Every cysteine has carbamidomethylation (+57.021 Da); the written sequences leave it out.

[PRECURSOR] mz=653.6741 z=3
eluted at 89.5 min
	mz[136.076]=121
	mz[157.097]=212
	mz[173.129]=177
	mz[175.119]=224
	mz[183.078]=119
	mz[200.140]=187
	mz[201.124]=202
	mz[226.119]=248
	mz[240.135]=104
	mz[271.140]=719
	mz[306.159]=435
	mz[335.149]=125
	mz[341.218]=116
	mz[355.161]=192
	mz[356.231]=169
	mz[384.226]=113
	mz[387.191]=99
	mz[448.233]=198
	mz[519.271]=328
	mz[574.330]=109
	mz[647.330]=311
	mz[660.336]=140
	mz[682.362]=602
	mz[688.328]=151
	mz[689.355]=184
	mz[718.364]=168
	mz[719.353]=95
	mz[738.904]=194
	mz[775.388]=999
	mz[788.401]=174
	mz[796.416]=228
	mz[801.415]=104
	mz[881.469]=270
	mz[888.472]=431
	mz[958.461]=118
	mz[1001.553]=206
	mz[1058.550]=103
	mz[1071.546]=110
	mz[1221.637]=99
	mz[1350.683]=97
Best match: GVNIPQEGYLLGAQALCR (almost certain, 99%)
Mods: only the fixed ones
Elemental formula: C85H139N25O26S
Calculated monoisotopic mass: 1958.0044 Da
Error: -2.0 ppm
Bonds covered: 14 of 17
Order taken from the database: G1-V2, P5-Q6, G8-Y9
Matched peaks: 175.12 [y1]; 335.15 [y2]; 448.23 [y3]; 519.27 [y4]; 647.33 [y5]; 718.36 [y6]; 775.39 [y7]; 888.47 [y8]; 1001.55 [y9]; 1221.64 [y11]; 1350.68 [y12]; 788.40 [y14²⁺]; 157.10 [b2]; 271.14 [b3]; 384.23 [b4]; 958.46 [b9]; 1071.55 [b10]; 356.23 [a4]; 226.12 [internal-PQ]; 355.16 [internal-PQE]; 688.33 [internal-PQEGYL]; 136.08 [immonium Y]

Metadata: The sample analysed here came from Methylocystis hydrogenophila. Cell pellets lysed by sonication in 2% sodium deoxycholate with TCEP at 95 °C, alkylated with iodoacetamide, digested with LysC and trypsin, SDC removed with TFA, C18 desalted; label-free LC-MS/MS on Q Exactive. Sample details: strain: SC2; material: cells. The proteins had been digested by trypsin. Data were collected on Q Exactive.